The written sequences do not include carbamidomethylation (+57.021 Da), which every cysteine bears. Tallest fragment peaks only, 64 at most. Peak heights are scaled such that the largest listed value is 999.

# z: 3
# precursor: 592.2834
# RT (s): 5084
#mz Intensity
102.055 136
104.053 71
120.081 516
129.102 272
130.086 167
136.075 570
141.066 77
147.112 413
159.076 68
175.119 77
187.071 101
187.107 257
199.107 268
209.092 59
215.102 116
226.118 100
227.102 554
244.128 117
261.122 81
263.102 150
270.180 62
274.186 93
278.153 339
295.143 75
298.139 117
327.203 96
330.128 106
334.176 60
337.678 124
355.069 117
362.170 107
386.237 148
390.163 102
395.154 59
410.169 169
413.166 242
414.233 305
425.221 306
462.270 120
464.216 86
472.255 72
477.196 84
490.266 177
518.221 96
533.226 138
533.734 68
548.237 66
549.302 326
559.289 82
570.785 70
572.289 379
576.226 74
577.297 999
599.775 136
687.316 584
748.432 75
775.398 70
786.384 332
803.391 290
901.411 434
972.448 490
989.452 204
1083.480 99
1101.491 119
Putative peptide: DKGIYPEADVDFFMK
How sure: confident
Modifications: none
Mass error: -0.0 ppm
Share of listed intensity explained: 87%
Protein's organism: Marchantia polymorpha
Order not shown by the fragments: D1-K2, G3-I4
Interpreted peaks:
mz,ion
102.06,imm. E
104.05,imm. M
120.08,imm. F
129.10,y1-H2O
130.09,y1-NH3
136.08,imm. Y
147.11,y1
159.08,int(AD-CO)
187.07,int(AD)
187.11,int(DV-CO)
199.11,b4-NH3^2+
215.10,int(DV)
226.12,b2-H2O
227.10,b2-NH3
244.13,b2
261.12,int(YP)
263.10,int(DF)
278.15,y2
295.14,int(FF)
298.14,int(PEA)
330.13,int(DVD)
334.18,int(GIY)
337.68,b6^2+
362.17,int(VDF)
386.24,a4
390.16,int(YPE)
410.17,int(DFF)
413.17,int(PEAD)
414.23,b4
425.22,y3
462.27,int(KGIY)
477.20,int(DVDF)
549.30,a5
559.29,b5-H2O
572.29,y4
577.30,b5
599.78,y10^2+
687.32,y5
775.40,a7
786.38,y6
803.39,b7
901.41,y7
972.45,y8
989.45,b9
1083.48,y9-H2O
1101.49,y9

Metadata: The sample was prepared from Marchantia polymorpha. Conditions of this sample: run type: fraction series; material: thallus with rhizoids; pooled conditions: Tak-1, Tak-2, Mpfer-1, Mpmri-1; extract: strong cation exchange fractionation; fraction: SCX fraction 7. Digestion was done with trypsin. Tandem mass spectra were obtained on Q Exactive Plus by means of HCD fragmentation.